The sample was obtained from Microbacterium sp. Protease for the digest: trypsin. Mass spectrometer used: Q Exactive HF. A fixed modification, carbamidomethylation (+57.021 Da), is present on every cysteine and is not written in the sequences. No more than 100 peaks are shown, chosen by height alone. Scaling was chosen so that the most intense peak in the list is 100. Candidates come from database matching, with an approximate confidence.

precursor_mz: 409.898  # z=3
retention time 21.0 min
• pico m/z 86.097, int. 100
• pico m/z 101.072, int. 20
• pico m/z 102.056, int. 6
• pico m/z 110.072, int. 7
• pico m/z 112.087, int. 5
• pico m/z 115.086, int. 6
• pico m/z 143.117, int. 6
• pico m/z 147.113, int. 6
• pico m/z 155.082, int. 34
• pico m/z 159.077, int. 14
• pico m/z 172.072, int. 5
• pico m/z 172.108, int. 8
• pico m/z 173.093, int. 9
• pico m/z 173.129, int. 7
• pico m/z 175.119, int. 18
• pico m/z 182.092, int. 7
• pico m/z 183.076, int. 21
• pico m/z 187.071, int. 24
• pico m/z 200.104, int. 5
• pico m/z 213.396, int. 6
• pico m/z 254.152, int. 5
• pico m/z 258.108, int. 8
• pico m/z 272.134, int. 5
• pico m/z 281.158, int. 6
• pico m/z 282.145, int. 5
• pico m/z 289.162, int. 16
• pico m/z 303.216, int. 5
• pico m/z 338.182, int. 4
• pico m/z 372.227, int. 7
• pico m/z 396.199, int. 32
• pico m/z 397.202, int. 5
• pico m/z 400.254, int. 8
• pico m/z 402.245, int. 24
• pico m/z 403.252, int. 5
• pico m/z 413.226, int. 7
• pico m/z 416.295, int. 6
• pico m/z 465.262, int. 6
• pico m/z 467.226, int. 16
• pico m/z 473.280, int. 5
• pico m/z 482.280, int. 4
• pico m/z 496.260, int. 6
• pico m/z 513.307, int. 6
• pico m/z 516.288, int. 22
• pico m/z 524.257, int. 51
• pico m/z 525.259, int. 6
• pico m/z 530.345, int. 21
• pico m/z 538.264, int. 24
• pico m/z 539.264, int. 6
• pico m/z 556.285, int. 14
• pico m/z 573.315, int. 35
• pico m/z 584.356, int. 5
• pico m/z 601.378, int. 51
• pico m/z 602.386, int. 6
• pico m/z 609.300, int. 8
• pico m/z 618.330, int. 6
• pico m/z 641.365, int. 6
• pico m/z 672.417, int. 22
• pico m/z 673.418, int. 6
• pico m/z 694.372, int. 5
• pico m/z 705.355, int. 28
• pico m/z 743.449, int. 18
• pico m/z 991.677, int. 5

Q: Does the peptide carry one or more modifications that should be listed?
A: Nope.

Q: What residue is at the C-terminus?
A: Lysine [K].

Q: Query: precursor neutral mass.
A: The value is 1226.672 Da, the product of (m/z − 1.00728) and 3.

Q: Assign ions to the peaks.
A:
L/I immonium: 86.10
y5: 601.38
GE internal: 187.07
b6-H2O: 538.26
y6: 672.42
y4: 530.35
b2-NH3: 183.08
a1: 101.07
y7: 743.45
b5-H2O: 467.23
GE-CO internal: 159.08
a2: 172.11
b7-H2O: 609.30
b2-H2O: 182.09
y7++: 372.23
b6-H2O iso1: 539.26
y1: 147.11
y9++: 465.26
b3-H2O: 281.16
E immonium: 102.06
y5 iso1: 602.39
y6 iso1: 673.42
y4-NH3: 513.31
y3: 416.30
y5-NH3: 584.36
y2: 303.22
R-NH3 immonium: 112.09
b3-NH3: 282.15
b2: 200.10
b4-H2O: 338.18

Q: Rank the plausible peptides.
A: QAVGEAAANIRK (firm, 99%)
Probably mixed in: EAGRQLGNLNR [z=3] - y1 175.12, b3 258.11, y2 289.16, y3 402.25, y4 516.29, y5 573.32